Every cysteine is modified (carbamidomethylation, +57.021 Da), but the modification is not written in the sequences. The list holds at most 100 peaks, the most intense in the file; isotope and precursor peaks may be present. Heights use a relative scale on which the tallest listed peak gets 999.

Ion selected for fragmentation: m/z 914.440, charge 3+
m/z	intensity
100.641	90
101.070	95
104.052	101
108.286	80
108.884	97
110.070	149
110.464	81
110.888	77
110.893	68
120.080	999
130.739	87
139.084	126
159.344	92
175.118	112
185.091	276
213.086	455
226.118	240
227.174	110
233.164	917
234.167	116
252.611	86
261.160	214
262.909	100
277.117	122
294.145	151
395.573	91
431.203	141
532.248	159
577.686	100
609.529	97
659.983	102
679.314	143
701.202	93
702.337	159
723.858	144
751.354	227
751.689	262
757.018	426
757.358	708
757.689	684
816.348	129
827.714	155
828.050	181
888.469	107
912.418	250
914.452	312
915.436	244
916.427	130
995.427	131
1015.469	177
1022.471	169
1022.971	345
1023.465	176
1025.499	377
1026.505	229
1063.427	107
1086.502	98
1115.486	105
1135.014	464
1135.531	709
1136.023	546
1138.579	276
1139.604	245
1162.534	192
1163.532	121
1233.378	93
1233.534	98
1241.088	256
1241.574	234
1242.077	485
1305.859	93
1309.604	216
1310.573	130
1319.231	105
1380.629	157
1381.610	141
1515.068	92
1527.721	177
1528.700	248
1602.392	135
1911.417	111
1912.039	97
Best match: FIPDPQGTNLMFAFFAQHFTHQF [confident, 99%]
Mods: none | Theoretical neutral mass: 2740.2897 Da | Bond coverage: 13 of 22 | Protein: Prostaglandin G/H synthase 1 (PTGS1, P23219) | Residues: 186-208 | Neutral mass: 2740.298 Da | Order not shown by the fragments: F1-I2, P3-D4, G7-M11, A16-H18, Q22-F23
Annotated peaks: 101.070 is imm. Q, 104.052 is imm. M, 110.070 is imm. H, 120.080 is imm. F, 233.164 is a2+, 234.167 is a2+ M+1, 261.160 is b2+, 277.117 is y2-NH3+, 294.145 is y2+, 431.203 is y3+, 532.248 is y4+, 679.314 is y5+, 827.714 is y21+++, 828.050 is y21+++ M+1, 1015.469 is y8+, 1022.471 is y17++, 1022.971 is b18-H2O++, 1023.465 is b18-H2O++ M+1, 1086.502 is y18++, 1135.014 is y19++, 1162.534 is y9+, 1163.532 is y9+ M+1, 1241.088 is y21++, 1309.604 is y10+, 1380.629 is y11+, 1527.721 is y12+

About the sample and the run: Taxonomy: Homo sapiens. Fragmentation = HCD.